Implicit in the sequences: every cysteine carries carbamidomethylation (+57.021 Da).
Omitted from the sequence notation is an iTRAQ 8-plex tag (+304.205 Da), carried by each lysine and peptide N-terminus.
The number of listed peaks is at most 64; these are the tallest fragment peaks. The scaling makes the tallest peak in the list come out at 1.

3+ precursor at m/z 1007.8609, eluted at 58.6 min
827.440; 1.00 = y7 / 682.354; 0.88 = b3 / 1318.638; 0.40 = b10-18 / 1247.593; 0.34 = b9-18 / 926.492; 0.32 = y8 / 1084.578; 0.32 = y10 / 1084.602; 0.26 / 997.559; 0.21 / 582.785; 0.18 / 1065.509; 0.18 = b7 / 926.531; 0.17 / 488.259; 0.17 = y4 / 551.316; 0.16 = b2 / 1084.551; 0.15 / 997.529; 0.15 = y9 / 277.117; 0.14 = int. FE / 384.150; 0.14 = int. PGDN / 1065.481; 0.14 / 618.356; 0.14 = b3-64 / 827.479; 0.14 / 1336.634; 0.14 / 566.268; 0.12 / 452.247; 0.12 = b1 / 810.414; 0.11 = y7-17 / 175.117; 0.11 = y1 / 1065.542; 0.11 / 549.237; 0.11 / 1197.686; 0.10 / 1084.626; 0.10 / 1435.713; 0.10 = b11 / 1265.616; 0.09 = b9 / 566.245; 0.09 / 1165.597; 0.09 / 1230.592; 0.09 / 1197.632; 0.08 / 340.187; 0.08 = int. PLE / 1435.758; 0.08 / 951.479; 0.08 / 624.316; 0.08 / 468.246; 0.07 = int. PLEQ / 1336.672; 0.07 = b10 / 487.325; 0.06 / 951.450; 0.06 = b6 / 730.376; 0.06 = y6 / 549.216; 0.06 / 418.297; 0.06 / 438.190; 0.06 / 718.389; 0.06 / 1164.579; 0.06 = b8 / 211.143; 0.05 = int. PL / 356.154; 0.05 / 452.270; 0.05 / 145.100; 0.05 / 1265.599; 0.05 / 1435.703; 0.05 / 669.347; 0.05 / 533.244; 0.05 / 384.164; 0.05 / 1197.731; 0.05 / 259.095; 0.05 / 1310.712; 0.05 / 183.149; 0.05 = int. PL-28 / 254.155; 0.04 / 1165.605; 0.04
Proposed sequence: M(+15.99)VMPGDNVTAVFELISAVPLEQGQR
P(correct): 0.99
Calculated monoisotopic mass: 3020.5618 Da; Precursor mass error: -0.3 ppm; Bonds covered: 16 of 24; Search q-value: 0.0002; Observed mass: 3020.561 Da; Order not shown by the fragments: P4-D6, F12-I15, L20-E21, Q22-Q24

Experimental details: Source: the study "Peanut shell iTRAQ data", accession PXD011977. Sample source (organism): Arachis hypogaea. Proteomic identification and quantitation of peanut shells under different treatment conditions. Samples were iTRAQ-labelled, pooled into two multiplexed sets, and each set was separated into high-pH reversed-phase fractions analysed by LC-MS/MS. Digestion was done with trypsin. The experiment used TripleTOF 5600 as its mass spectrometer.